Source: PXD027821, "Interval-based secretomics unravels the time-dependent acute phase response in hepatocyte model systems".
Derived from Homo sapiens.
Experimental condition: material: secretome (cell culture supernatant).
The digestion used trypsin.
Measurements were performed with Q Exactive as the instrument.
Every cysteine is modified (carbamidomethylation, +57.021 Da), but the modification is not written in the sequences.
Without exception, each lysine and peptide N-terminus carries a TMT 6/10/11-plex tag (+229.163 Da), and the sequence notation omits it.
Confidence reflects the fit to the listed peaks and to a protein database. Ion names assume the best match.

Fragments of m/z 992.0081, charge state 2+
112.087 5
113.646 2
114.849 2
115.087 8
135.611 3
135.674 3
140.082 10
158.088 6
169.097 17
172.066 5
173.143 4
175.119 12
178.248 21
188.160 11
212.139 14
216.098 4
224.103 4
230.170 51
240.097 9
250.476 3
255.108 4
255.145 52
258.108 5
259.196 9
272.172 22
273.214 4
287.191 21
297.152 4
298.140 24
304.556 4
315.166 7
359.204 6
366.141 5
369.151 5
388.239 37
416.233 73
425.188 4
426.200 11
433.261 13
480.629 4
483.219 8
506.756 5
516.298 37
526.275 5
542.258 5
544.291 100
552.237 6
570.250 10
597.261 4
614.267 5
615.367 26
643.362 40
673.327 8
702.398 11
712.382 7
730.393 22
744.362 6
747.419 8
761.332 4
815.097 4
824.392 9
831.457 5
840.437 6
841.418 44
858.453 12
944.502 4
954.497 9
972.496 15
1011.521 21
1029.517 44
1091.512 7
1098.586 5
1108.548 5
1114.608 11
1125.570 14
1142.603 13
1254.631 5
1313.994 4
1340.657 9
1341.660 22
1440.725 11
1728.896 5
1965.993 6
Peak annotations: y1 +R (175.119) | y2 +P (272.172) | y3 +S (359.204) | y6 +EQG (673.327) | y7 +A (744.362) | y8 +P (841.418) | y9 +L (954.497) | y10 +G (1011.521) | y11 +N (1125.570) | y13 +SQ (1340.657) | b1 +G (287.191) | b2 +E (416.233) | b3 +Q (544.291) | b4 +V (643.362) | b5 +S (730.393) | b6 +Q (858.453) | b7 +N (972.496) | b8 +G (1029.517) | b9 +L (1142.603) | y2-NH3 (255.145) | y8-NH3 (824.392) | y11-NH3 (1108.548) | b5-H2O (712.382) | b6-H2O (840.437) | a1 (259.196) | a2 (388.239) | a3 (516.298) | a4 (615.367) | a5 (702.398) | a7 (944.502) | a9 (1114.608) | internal PA (169.097) | internal SQ (216.098) | internal EQ-H2O (240.097) | internal EQ (258.108) | internal PAE (298.140) | internal QVS (315.166) | internal PAEQ (426.200) | internal PAEQG (483.219) | internal PAEQGS (570.250) | R-NH3 immonium (112.087) | tag ion (230.170)
Candidates, best first: {"GEQVSQNGLPAEQGSPR": "very strong"}
Modified residues: only the fixed ones
Formula: C79[13C]4H136N25[15N]O30
Share of listed intensity explained: 77%
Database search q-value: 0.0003
Source protein: Spectrin beta chain, non-erythrocytic 1 (SPTBN1, Q01082)
Residues: 2124-2140
Protein's organism: Homo sapiens
Residues the ladder does not order: E12-G14